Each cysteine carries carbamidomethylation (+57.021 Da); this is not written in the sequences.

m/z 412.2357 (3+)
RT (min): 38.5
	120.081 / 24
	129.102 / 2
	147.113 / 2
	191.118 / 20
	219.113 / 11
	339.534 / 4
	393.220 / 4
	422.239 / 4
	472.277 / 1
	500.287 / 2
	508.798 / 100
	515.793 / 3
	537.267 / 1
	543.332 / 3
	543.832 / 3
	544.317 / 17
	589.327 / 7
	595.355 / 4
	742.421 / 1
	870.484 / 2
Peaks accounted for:
y1 +K 147.113
y3 +FQ 422.239
y4 +D 537.267
y8²⁺ 508.798
y8³⁺ 339.534
y9²⁺ +A 544.317
b2 +FA 219.113
y1-H2O 129.102
y8-NH3²⁺ 500.287
a2 191.118
int. PRLLD 595.355
int. PRLLDF 742.421
Imm-F 120.081
Call: FAPRLLDFQK
Chance of being right: 0.99
Other possibilities: -
Chemical formula: C59H91N15O14
Monoisotopic mass: 1233.6870 Da
Error: -1.4 ppm
Share of listed intensity explained: 90%
Backbone bonds with an ion: 5 of 9
Measured neutral mass: 1233.685 Da
Order taken from the database: P3-L6, F8-Q9

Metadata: The sample: run type: standard. Fragmentation technique: HCD. Source: synthetic peptides.